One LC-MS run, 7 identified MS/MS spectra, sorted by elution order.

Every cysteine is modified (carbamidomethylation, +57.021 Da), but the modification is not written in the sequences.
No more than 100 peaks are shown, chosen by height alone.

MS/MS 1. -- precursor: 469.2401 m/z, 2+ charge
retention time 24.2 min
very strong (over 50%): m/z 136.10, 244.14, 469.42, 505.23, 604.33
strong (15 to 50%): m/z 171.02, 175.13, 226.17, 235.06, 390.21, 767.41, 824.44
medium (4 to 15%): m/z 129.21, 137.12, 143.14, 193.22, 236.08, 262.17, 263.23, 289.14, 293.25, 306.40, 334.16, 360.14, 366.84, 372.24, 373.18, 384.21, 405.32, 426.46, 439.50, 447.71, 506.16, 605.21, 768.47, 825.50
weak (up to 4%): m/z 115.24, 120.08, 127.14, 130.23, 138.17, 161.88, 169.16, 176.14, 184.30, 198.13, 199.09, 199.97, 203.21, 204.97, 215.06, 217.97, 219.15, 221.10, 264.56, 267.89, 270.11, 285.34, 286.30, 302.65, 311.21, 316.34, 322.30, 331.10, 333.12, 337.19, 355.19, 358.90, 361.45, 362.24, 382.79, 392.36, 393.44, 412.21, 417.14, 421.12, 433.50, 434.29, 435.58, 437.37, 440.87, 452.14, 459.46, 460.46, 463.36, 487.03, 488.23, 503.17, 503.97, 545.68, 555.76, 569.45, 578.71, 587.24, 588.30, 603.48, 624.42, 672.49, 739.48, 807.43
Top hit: LGYVDQSR
Confidence: high, 99%
Cleavages seen: 7 of 7
Assignments: 175.13 = y1; 262.17 = y2; 390.21 = y3; 505.23 = y4; 604.33 = y5; 767.41 = y6; 824.44 = y7; 171.02 = b2; 334.16 = b3; 372.24 = y3-H2O; 373.18 = y3-NH3; 488.23 = y4-NH3; 143.14 = a2; 244.14 = y2-H2O or y4-H2O²⁺; 136.10 = imm(Y); 506.16 = y4+i; 605.21 = y5+i; 768.47 = y6+i; 825.50 = y7+i

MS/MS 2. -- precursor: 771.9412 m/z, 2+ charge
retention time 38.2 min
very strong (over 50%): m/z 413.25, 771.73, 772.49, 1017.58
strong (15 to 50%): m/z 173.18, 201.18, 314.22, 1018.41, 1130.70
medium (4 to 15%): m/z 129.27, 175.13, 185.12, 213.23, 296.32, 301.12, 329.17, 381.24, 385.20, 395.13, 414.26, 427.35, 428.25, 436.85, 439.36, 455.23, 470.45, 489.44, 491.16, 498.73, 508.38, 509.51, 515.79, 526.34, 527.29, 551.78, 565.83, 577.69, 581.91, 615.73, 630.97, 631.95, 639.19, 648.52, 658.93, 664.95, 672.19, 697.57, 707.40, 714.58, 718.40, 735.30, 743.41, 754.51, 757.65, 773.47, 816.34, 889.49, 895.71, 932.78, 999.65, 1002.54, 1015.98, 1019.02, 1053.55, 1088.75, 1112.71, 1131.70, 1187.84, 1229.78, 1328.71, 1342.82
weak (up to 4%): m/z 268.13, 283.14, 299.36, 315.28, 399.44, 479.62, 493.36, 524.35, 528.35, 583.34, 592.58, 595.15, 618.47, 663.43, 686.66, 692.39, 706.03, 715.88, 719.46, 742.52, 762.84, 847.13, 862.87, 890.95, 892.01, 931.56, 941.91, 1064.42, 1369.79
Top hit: TVIVIPETQSAEKK
Confidence: fairly high, 90%
Cleavages seen: 4 of 13
Assignments: 1017.58 = y9; 509.51 = y9²⁺; 1130.70 = y10; 565.83 = y10²⁺; 1229.78 = y11; 615.73 = y11²⁺; 1342.82 = y12; 201.18 = b2; 314.22 = b3; 413.25 = b4; 526.34 = b5; 999.65 = y9-H2O; 1112.71 = y10-H2O; 296.32 = b3-H2O; 508.38 = b5-H2O; 173.18 = a2; 129.27 = y1-H2O or y2-H2O²⁺; 414.26 = b4+i; 1018.41 = y9+i; 1131.70 = y10+i

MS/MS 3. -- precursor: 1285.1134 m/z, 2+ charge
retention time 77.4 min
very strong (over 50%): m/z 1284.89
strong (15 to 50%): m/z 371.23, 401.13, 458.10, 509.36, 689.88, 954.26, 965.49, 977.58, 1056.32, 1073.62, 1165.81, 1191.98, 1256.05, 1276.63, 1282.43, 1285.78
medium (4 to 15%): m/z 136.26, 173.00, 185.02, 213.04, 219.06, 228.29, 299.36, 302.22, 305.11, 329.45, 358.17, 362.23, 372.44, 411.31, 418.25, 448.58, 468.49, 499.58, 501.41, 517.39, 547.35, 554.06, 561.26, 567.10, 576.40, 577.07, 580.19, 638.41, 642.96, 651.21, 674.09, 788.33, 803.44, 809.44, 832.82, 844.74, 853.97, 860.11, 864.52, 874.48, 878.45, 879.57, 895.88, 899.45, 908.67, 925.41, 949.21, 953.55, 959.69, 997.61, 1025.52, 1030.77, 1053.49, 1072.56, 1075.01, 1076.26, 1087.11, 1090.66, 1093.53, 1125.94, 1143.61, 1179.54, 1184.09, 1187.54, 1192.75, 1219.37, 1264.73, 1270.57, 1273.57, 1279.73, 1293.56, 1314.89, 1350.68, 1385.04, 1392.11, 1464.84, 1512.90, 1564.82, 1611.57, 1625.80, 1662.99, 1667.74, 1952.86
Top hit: LADCSAAGTVGSEIFIVEGDSAGGSAK
Confidence: fairly high, 90%
Cleavages seen: 6 of 26
Assignments: 305.11 = y3; 362.23 = y4; 878.45 = y10; 977.58 = y11; 1350.68 = y14; 547.35 = b5; 959.69 = y11-H2O; 1314.89 = b14-H2O; 1564.82 = a16; 1072.56 = b12-H2O or y12-H2O; 1090.66 = y12 or b12; 879.57 = y10+i

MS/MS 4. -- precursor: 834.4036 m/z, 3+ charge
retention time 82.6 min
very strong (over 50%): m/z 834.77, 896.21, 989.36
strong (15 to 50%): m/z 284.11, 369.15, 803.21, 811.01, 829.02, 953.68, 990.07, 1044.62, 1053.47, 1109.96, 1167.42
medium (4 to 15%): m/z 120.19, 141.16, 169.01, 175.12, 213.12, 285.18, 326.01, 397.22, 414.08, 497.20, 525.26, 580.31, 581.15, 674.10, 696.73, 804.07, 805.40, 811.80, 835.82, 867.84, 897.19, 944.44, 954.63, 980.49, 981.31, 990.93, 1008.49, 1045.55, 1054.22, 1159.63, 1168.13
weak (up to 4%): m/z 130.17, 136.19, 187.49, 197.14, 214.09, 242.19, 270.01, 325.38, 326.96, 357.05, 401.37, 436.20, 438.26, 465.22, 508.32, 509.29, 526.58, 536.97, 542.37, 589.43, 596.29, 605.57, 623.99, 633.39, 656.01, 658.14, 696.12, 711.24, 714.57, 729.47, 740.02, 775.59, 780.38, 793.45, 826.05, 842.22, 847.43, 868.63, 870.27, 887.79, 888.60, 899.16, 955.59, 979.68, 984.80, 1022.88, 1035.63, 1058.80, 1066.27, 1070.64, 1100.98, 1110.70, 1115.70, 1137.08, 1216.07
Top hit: APDLQADGEMQADSALSELIRDR
Confidence: high, 99%
Cleavages seen: 10 of 22
Assignments: 175.12 = y1; 1159.63 = y10; 580.31 = y10²⁺; 803.21 = y14²⁺; 896.21 = y16²⁺; 953.68 = y17²⁺; 989.36 = y18²⁺; 1053.47 = y19²⁺; 1109.96 = y20²⁺; 1167.42 = y21²⁺; 811.01 = y22³⁺; 169.01 = b2; 284.11 = b3; 397.22 = b4; 525.26 = b5; 596.29 = b6; 711.24 = b7; 141.16 = a2; 369.15 = a4

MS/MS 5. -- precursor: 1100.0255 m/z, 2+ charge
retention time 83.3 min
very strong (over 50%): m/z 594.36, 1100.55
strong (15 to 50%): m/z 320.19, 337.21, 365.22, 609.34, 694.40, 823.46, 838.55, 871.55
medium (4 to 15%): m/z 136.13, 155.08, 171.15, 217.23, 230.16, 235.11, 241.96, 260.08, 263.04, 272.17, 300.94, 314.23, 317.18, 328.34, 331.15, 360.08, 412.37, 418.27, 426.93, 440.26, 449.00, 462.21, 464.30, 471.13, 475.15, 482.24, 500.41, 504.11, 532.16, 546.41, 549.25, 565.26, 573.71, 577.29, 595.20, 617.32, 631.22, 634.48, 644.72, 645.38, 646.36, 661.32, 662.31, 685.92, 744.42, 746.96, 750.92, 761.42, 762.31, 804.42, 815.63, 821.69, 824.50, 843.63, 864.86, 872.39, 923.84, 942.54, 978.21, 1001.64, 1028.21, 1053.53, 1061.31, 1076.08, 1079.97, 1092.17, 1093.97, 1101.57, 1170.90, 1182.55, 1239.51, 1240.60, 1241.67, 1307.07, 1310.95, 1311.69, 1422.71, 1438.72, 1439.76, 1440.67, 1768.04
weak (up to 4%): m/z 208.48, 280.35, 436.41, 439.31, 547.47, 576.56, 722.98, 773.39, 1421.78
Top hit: VYGLDNVQAGEMVEFESGVR
Confidence: high, 99%
Cleavages seen: 11 of 19
Assignments: 331.15 = y3; 418.27 = y4; 694.40 = y6; 823.46 = y7; 1053.53 = y9; 1182.55 = y10; 1239.51 = y11; 1438.72 = y13; 263.04 = b2; 320.19 = b3; 662.31 = b6; 761.42 = b7; 314.23 = y3-NH3; 645.38 = b6-NH3; 744.42 = b7-NH3; 871.55 = b8-H2O; 942.54 = b9-H2O; 235.11 = a2; 136.13 = imm(Y); 1439.76 = y13+i

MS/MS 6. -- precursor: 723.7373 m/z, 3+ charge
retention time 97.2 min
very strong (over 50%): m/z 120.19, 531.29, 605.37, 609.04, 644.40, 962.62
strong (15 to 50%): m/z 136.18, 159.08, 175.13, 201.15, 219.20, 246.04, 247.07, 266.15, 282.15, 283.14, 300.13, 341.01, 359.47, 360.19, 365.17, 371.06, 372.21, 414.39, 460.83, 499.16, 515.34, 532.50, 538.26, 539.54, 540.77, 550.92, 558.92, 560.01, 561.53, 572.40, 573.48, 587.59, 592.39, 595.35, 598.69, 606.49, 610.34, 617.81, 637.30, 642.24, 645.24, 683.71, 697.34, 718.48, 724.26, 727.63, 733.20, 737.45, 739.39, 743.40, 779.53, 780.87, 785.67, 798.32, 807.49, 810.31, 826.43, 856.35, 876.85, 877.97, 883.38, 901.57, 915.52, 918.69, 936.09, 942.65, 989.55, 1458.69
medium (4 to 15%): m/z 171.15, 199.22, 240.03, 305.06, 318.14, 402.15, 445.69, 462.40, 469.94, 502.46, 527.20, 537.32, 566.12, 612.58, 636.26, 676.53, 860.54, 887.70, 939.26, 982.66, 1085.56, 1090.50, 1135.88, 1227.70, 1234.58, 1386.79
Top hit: FVLSAGHASMLLYGLLHLAR
Confidence: fairly high, 95%
Cleavages seen: 8 of 19
Assignments: 175.13 = y1; 246.04 = y2; 609.04 = y5; 779.53 = y7; 942.65 = y8; 1386.79 = y12; 826.43 = y15²⁺; 360.19 = b3; 1227.70 = b12; 780.87 = b15²⁺; 962.62 = b18²⁺; 605.37 = b12-H2O²⁺; 120.19 = imm(F); 136.18 = imm(Y)

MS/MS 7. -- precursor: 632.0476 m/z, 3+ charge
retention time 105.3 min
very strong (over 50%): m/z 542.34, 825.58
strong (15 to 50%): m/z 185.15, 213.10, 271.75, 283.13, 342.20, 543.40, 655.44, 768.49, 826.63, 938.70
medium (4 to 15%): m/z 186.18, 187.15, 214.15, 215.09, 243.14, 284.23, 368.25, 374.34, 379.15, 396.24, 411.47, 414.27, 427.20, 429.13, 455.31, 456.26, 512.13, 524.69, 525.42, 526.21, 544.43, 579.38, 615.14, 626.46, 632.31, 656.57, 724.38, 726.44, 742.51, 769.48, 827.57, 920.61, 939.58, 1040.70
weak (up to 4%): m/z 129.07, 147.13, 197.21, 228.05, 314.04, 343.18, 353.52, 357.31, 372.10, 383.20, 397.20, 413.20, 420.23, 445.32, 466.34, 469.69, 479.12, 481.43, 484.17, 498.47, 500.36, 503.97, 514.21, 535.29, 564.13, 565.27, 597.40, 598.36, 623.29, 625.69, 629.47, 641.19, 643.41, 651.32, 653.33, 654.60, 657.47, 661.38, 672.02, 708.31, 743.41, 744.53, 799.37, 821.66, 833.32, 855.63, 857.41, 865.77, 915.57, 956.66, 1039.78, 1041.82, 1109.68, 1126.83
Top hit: VIEIADTLTLGLLPANLK
Confidence: high, 99%
Cleavages seen: 12 of 17
Assignments: 147.13 = y1; 374.34 = y3; 445.32 = y4; 542.34 = y5; 271.75 = y5²⁺; 655.44 = y6; 768.49 = y7; 825.58 = y8; 938.70 = y9; 213.10 = b2; 342.20 = b3; 455.31 = b4; 742.51 = b7; 129.07 = y1-H2O; 724.38 = b7-H2O; 185.15 = a2; 526.21 = b5 or b10-H2O²⁺; 543.40 = y5+i; 656.57 = y6+i; 743.41 = b7+i; 769.48 = y7+i; 826.63 = y8+i; 939.58 = y9+i

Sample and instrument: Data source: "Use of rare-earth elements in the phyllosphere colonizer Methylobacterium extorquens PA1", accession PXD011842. The sample was obtained from Methylorubrum extorquens PA1. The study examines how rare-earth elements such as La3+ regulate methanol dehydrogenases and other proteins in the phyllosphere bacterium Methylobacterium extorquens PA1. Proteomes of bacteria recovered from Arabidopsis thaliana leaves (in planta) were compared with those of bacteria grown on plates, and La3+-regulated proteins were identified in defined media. Conditions of this sample: strain: PA1; material: bacterial cells. The proteins underwent trypsin digestion. The fragmentation method was HCD, and the measurements were made on Orbitrap Fusion. Fragment m/z values are accurate only to about 0.5.